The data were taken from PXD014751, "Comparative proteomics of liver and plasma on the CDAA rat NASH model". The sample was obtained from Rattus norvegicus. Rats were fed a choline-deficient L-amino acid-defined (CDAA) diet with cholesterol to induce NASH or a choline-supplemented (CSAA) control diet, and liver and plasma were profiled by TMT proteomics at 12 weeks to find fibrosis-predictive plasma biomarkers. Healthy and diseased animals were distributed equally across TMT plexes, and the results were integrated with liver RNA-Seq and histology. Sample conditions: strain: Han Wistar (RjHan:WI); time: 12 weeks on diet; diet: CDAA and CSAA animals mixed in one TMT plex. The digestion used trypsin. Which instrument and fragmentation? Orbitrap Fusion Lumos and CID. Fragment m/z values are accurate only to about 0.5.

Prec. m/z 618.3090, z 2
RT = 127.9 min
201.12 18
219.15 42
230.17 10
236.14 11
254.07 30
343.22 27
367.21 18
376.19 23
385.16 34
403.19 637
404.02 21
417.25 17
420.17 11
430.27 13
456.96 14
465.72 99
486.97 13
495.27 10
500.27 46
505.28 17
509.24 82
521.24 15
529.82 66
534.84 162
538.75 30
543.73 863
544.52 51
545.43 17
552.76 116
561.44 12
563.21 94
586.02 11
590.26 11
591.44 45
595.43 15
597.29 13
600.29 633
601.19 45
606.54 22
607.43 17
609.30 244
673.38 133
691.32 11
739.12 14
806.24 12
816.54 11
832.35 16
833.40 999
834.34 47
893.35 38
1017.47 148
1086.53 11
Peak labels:
  219.15 y2 +SL
  403.19 y4 +PS
  563.21 y5 +C(cam)
  893.35 y8 +SDQ
  343.22 b1 +(tmt)-I
  673.38 b4 +SDQ
  833.40 b5 +C(cam)
  1017.47 b7 +PS
  385.16 y4-H2O
  609.30 p-H2O^2
  404.02 y4 13C
  834.34 b5 13C
Proposed sequence: (tmt)-ISDQC(cam)PSSL (prob. 0.99)
Calculated mass: 1234.6066 Da | Precursor mass error: -2.6 ppm | Matched intensity: 48% | Cleavages seen: 4 of 8 | Organism: Rattus norvegicus | Observed mass: 1234.603 Da